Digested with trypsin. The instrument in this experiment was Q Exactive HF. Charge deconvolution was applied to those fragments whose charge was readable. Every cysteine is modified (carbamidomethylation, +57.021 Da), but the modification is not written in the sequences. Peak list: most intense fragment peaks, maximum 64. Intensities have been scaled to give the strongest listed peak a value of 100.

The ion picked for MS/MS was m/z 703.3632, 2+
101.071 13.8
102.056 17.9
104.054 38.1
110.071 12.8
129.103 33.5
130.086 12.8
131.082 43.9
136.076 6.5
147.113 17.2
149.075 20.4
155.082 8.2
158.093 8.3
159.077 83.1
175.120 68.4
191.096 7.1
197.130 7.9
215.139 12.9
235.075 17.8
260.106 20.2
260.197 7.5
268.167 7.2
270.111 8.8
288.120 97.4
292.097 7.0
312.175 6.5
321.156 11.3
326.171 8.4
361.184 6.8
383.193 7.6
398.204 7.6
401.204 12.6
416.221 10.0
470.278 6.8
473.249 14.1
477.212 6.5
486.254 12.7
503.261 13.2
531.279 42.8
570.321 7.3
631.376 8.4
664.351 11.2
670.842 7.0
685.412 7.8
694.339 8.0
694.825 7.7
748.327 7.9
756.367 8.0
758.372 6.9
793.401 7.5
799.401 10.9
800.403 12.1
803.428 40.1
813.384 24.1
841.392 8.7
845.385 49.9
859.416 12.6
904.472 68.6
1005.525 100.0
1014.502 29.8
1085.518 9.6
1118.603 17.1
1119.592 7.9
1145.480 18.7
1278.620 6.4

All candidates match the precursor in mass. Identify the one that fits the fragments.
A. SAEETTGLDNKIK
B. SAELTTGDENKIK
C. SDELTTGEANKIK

Chosen: B (SAELTTGDENKIK). Compare the matched b and y ions: 5 for A, 11 for B and 2 for C.

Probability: 99%
Labelled peaks:
| m/z | ion |
|---|---|
| 1005.525 | y9+ |
| 288.120 | b3+ |
| 159.077 | b2+ |
| 904.472 | y8+ |
| 131.082 | a2+ |
| 803.428 | y7+ |
| 129.103 | y1-H2O+ |
| 102.056 | immonium E |
| 147.113 | y1+ |
| 1118.603 | y10+ |
| 503.261 | y9++ |
| 215.139 | int(LT) |
| 130.086 | y1-NH3+ |
| 401.204 | b4+ |
| 270.111 | b3-H2O+ |
| 631.376 | y5+ |
| 197.130 | int(LT-H2O) |
| 383.193 | b4-H2O+ |
| 260.197 | y2+ |